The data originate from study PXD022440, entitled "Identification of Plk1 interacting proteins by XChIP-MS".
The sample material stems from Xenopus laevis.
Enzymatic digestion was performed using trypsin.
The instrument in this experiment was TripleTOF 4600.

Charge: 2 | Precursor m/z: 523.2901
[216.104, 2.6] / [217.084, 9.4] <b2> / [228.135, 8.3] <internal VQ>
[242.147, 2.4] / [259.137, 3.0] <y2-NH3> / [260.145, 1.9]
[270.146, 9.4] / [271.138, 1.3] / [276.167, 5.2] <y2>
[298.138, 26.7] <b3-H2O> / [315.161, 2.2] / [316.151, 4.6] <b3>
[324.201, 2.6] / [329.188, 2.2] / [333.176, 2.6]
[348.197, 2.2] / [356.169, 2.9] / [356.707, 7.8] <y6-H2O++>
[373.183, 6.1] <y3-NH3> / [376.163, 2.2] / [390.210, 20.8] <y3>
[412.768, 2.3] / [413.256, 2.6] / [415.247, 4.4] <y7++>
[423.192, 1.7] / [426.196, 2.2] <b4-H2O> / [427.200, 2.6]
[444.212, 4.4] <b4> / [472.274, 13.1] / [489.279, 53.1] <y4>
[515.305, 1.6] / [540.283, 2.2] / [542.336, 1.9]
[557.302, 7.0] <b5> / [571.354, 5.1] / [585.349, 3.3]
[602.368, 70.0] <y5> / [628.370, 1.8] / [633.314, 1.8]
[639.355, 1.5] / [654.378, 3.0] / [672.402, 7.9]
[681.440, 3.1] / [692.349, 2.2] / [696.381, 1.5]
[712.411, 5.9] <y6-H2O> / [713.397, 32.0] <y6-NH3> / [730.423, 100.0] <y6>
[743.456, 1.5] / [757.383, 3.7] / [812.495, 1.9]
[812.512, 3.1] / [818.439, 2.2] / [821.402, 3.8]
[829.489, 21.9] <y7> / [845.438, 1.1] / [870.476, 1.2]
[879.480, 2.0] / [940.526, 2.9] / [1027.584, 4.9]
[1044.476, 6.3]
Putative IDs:
* DTVQLVNTR | confident, 99%
Formula: C43H76N14O16
Theoretical neutral mass: 1044.5564 Da
Precursor error: +8.9 ppm
Matched intensity: 75%
Backbone bonds with an ion: 6 of 8
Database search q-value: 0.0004
Precursor neutral mass: 1044.566 Da
Order not shown by the fragments: D1-T2, T8-R9